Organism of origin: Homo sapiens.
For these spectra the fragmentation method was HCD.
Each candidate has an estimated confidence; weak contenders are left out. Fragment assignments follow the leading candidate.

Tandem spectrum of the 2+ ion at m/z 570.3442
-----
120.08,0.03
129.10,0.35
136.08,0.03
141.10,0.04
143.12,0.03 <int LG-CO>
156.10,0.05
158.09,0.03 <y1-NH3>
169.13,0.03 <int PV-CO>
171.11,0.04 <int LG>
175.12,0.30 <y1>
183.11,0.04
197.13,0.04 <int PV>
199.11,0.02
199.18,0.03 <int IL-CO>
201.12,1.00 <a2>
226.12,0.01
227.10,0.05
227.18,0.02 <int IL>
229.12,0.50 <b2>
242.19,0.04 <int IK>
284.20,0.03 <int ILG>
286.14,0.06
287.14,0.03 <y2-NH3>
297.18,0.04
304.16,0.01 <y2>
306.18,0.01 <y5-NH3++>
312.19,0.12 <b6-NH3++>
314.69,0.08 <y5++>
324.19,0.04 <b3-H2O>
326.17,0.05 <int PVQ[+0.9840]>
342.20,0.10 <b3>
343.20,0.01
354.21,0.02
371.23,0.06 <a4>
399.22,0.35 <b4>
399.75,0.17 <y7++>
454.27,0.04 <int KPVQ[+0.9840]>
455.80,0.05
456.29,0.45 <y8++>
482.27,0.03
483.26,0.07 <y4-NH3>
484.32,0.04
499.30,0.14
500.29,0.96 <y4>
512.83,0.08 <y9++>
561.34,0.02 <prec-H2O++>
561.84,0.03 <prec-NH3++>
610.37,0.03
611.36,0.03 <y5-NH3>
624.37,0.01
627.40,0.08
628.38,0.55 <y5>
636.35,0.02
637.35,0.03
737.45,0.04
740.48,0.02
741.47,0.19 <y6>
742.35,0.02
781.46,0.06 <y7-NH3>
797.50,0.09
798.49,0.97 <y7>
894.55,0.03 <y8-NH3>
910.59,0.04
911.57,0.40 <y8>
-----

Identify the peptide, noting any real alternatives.
DILGIKPVQ[+0.9840]R
Assignment confidence: 0.99

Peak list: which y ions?
y1, y2, y4, y5, y6, y7, y8 and y9.

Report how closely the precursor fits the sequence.
The calculated value is m/z 570.3428, and the resulting error is +2.5 ppm.

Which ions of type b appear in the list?
b2, b3 and b4.